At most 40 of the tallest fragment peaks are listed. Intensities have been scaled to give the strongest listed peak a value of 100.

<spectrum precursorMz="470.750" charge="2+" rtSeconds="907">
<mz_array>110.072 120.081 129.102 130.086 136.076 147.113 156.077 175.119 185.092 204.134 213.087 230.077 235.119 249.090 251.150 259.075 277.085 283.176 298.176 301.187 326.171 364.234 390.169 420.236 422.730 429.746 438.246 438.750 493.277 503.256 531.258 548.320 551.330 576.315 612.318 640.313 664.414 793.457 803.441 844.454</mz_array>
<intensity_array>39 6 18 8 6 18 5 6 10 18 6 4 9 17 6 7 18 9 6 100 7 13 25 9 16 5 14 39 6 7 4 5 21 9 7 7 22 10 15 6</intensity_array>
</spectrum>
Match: M(ox)EILHPGK
Probability: 99%
PTMs: oxidation on M1; Elemental formula: C41H69N11O12S; Theoretical neutral mass: 939.4848 Da; Source protein: Complement component C6 (C6, P13671); Location: 924-931; Species: Homo sapiens; Measured neutral mass: 939.485 Da; Residues the ladder does not order: none
Fragment assignments: {"110.07": "imm H", "129.10": "y(1)-H2O", "130.09": "y(1)-NH3", "147.11": "y(1)", "204.13": "y(2)", "213.09": "b(2)-CH4SO", "235.12": "internal HP", "249.09": "a(2)", "251.15": "internal LH", "259.08": "b(2)-H2O", "277.09": "b(2)", "283.18": "y(3)-H2O", "301.19": "y(3)", "326.17": "b(3)-CH4SO", "364.23": "internal ILH", "390.17": "b(3)", "420.24": "y(4)-H2O", "438.25": "y(4)", "438.75": "precursor-CH4SO^2+", "493.28": "internal EILH", "503.26": "b(4)", "551.33": "y(5)", "576.32": "b(5)-CH4SO", "612.32": "a(5)", "640.31": "b(5)", "664.41": "y(6)", "793.46": "y(7)"}

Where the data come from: This sample is of Homo sapiens origin. Experimental condition: material: blood plasma. Protease used: trypsin. Fragmentation: HCD.